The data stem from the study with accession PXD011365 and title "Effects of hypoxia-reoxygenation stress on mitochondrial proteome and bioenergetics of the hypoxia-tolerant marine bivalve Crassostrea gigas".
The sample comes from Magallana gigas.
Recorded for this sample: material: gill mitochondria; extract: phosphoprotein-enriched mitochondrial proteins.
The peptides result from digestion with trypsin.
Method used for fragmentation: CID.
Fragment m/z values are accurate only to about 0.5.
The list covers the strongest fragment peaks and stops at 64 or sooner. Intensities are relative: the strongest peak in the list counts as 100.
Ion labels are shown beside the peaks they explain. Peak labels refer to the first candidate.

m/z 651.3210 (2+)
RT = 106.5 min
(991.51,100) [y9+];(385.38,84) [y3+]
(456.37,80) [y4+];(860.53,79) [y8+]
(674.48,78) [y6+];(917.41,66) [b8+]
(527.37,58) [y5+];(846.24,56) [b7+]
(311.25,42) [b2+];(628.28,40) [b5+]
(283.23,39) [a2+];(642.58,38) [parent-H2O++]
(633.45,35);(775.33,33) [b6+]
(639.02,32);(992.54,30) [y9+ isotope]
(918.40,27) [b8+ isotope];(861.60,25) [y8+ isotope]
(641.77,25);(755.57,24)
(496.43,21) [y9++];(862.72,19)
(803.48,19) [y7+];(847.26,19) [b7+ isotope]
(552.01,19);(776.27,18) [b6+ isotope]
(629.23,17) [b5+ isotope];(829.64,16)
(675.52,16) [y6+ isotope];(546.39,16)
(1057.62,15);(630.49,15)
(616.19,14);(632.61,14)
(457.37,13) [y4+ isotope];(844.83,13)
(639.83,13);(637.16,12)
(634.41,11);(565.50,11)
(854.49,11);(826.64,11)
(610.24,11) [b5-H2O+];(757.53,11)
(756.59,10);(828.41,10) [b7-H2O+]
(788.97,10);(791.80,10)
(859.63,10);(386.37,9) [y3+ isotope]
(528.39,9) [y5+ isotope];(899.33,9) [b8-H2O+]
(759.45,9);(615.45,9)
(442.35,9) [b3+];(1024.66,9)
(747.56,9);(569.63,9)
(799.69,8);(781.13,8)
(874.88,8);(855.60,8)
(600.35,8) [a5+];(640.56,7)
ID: YFMGEFAAPLR [99%]
Precursor mass error: +0.0 ppm; Cleavages seen: 7 of 10; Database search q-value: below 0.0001; Measured neutral mass: 1300.627 Da; Order not shown by the fragments: Y1-F2, P9-R11